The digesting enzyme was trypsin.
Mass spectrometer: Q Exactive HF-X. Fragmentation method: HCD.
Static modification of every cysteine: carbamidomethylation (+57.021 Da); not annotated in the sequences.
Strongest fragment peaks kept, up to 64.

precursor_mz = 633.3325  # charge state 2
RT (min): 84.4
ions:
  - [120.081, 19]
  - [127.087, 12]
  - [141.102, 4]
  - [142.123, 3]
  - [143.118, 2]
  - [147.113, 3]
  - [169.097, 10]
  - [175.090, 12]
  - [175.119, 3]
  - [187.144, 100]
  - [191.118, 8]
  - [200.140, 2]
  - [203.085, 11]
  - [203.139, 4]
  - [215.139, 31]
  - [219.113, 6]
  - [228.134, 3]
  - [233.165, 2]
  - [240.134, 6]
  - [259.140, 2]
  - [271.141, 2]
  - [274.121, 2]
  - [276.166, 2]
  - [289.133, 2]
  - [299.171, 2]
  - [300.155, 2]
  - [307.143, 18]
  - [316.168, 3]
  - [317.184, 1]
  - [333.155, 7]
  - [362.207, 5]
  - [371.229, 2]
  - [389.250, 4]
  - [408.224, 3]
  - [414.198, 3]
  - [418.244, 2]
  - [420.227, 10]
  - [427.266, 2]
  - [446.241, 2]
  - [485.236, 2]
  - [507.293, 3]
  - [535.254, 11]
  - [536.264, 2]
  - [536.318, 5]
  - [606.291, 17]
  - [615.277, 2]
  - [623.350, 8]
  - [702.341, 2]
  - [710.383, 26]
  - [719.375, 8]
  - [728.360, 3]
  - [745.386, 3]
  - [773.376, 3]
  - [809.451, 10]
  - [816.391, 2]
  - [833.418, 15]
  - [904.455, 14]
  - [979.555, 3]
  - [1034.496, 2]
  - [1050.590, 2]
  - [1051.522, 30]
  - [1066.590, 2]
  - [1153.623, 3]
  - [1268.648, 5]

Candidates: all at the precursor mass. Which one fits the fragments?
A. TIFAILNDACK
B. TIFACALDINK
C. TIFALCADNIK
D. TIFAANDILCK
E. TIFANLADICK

Candidate E, TIFANLADICK. b and y ions with a match: 7 for A, 6 for B, 6 for C, 8 for D and 11 for E.

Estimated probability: 0.99
Ion assignments: {"y1": 147.113, "y2": 307.143, "y3": 420.227, "y4": 535.254, "y5": 606.291, "y6": 719.375, "y7": 833.418, "y8": 904.455, "y9": 1051.522, "b2": 215.139, "b3": 362.207, "y2-H2O": 289.133, "y7-NH3": 816.391, "y9-NH3": 1034.496, "a2": 187.144, "internal-FA-CO": 191.118, "internal-NL-CO": 200.140, "internal-FA": 219.113, "internal-NL": 228.134, "internal-IC": 274.121, "internal-ANL": 299.171, "internal-LAD": 300.155, "internal-FAN": 333.155, "internal-NLAD": 414.198, "internal-IFAN": 446.241, "immonium F": 120.081}